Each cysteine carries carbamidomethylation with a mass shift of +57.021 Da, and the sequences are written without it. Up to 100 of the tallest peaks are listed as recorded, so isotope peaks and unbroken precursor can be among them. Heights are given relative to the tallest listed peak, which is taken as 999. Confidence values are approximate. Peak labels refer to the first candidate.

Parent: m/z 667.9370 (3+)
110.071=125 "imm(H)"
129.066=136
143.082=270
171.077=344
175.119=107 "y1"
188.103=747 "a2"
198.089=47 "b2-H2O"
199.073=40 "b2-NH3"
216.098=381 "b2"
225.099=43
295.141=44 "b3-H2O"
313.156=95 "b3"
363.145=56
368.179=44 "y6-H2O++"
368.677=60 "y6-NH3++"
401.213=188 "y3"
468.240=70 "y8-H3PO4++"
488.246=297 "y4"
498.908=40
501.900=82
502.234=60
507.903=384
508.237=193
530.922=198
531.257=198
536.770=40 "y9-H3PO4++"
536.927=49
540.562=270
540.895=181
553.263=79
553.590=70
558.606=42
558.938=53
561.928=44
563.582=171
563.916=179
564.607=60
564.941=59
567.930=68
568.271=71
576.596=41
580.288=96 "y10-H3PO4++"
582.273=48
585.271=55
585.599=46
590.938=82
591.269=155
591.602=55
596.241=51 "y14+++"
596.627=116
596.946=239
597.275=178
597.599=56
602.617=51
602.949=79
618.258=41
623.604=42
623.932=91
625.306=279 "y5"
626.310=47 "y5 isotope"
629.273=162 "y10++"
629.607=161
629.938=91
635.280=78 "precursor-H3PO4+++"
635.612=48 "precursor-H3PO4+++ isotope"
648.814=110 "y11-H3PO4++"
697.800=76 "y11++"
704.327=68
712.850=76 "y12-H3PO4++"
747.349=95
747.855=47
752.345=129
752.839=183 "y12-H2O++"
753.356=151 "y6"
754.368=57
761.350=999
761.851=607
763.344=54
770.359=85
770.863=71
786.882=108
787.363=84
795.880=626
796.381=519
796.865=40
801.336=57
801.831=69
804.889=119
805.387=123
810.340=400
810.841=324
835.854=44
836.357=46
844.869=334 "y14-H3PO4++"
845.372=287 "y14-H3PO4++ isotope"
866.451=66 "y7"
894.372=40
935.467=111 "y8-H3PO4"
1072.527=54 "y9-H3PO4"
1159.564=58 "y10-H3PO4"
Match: NTPS[+79.9663]QHSHS[+79.9663]IQHSPER
Confidence in the match: 75%
Could also be: NT[+79.9663]PSQHSHS[+79.9663]IQHSPER (confidence 20%)
Same sequence; the site is what is uncertain.
Measured neutral mass: 2000.789 Da

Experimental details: Species of origin: Homo sapiens. Conditions of this sample: strain: HEK293T; material: cells, anti-FLAG immunoprecipitate (DVL3 gel band); genotype: FLAG-DVL3 overexpression; treatment: PKCδ co-expression; extract: TiO2 phosphopeptide enrichment. Digestion was done with trypsin. Fragmentation by HCD; spectra measured on LTQ Orbitrap Elite.